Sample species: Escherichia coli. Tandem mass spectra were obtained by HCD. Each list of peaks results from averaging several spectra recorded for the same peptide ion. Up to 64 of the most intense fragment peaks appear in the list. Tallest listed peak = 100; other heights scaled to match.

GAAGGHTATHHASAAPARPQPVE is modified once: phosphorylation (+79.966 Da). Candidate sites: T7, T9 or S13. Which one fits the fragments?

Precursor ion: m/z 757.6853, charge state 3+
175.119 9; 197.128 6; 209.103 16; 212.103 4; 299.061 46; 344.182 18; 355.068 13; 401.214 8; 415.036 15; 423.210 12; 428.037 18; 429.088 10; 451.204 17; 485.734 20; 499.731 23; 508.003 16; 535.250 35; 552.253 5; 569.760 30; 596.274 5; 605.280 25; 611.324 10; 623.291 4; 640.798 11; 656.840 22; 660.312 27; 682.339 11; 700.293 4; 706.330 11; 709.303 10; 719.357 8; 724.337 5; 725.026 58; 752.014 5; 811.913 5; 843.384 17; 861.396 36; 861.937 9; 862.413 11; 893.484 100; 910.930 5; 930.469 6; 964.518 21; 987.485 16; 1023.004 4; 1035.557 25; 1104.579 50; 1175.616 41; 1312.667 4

The signal assigned to b11++ at 499.731, b12++ at 535.250 and b10 at 861.396 is compatible with S13 and not with T9. b11++ at 499.731, b12++ at 535.250 and b10 at 861.396 can be explained by S13 but not by T7. Position of the modification: S13. Written out: GAAGGHTATHHAS(ph)AAPARPQPVE.

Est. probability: 0.99
Marked peaks: 344.182 y3; 893.484 y8; 964.518 y9; 1035.557 y10; 910.930 y17++; 451.204 b6; 552.253 b7; 623.291 b8; 724.337 b9; 861.396 b10; 499.731 b11++; 535.250 b12++; 1104.579 y11-H3PO4; 1175.616 y12-H3PO4; 1312.667 y13-H3PO4; 656.840 y13-H3PO4++; 861.937 y17-H3PO4++; 930.469 y18-H3PO4++; 987.485 y20-H3PO4++; 1023.004 y21-H3PO4++; 605.280 b8-H2O; 706.330 b9-H2O; 843.384 b10-H2O; 569.760 b13-H3PO4++; 640.798 b15-H3PO4++; 423.210 a6; 725.026 precursor-H3PO4+++; 752.014 precursor-NH3+++; 197.128 PV internal; 209.103 HA internal; 862.413 b10 M+1